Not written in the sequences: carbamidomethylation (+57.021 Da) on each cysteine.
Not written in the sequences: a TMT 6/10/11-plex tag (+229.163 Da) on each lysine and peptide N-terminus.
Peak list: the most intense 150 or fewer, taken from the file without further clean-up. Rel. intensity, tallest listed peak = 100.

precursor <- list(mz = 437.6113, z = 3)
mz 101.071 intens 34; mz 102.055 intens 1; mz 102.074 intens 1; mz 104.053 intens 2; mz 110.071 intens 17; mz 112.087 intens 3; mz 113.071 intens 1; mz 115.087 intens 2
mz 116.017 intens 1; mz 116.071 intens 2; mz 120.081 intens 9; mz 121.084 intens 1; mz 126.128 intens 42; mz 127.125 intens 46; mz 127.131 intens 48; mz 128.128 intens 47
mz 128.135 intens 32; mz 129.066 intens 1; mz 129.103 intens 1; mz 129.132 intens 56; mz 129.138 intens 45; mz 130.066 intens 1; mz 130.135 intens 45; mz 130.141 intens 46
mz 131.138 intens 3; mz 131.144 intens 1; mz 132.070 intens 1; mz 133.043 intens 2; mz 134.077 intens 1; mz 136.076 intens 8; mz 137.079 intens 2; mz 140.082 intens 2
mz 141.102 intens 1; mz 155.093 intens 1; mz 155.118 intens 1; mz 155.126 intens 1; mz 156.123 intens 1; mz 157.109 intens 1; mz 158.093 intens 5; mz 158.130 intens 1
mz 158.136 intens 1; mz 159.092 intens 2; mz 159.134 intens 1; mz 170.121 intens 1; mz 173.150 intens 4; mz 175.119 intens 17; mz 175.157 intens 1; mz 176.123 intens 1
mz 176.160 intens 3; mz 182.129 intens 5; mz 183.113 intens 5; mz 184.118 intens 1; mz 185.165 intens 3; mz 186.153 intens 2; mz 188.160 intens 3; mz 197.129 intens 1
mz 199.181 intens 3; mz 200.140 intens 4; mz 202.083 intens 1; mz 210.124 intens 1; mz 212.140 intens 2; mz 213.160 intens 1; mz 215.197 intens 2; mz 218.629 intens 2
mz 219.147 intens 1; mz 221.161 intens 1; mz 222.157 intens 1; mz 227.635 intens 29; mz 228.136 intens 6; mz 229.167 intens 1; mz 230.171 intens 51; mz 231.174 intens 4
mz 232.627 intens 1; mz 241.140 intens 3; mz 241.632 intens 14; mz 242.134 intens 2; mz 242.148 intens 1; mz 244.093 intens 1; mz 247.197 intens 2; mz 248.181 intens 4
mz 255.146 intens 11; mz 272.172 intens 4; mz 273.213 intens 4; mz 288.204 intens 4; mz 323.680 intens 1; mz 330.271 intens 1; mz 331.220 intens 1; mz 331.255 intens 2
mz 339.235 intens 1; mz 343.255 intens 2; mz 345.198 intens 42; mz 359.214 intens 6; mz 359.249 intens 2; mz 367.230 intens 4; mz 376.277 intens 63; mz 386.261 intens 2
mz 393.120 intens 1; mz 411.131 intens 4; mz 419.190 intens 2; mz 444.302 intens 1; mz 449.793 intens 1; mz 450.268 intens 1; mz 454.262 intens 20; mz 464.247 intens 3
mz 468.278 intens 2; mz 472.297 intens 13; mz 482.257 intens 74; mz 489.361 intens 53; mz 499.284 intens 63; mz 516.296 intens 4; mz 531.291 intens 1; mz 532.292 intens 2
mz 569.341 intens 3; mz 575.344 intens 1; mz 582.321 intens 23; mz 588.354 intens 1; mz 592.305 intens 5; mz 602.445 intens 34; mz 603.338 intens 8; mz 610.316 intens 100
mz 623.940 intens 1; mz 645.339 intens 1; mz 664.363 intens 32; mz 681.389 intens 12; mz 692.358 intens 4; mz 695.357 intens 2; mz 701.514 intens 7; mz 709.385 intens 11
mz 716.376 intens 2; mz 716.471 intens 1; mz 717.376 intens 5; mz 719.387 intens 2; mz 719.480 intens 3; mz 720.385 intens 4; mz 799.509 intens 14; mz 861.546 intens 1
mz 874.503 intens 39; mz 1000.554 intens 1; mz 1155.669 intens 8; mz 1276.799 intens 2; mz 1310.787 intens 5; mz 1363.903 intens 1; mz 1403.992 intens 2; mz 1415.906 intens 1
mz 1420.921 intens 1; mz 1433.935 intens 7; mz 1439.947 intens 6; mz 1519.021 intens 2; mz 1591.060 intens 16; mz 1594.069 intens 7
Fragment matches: y1 (376.277), y2 (489.361), y3 (602.445), y4 (701.514), b1 (345.198), b2 (482.257), b2++ (241.632), b3 (610.316), b4 (709.385), b6++ (468.278), y1-NH3 (359.249), b2-H2O (464.247), b2-H2O++ (232.627), b3-H2O (592.305), b4-NH3 (692.358), a2 (454.262), a3 (582.321), a4 (681.389), int. VL-CO (185.165), int. QV-CO (200.140), int. VL (213.160), int. QV (228.136), imm Q (101.071), imm H (110.071), intact tag (230.171), tag reporter (126.128), tag reporter (127.125), tag reporter (127.131), tag reporter (128.128), tag reporter (128.135), tag reporter (129.132), tag reporter (129.138), tag reporter (130.135), tag reporter (130.141), tag reporter (131.138), tag reporter (131.144), imm Q isotope (102.074), intact tag isotope (231.174), b2++ isotope (242.134)
ID: DHQVLIK
Match confidence: near certain
Next best: none
Mods: only the fixed ones; Formula: C54[13C]8H105N13[15N]2O15; Intensity explained: 68%; Backbone bonds with an ion: 6 of 6; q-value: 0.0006

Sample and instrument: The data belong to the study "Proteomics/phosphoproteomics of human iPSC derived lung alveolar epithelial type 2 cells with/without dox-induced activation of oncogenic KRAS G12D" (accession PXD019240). The material is from Homo sapiens. Protein digestion was performed with trypsin. The data come from Q Exactive HF-X. Charge deconvolution was applied to those fragments whose charge was readable.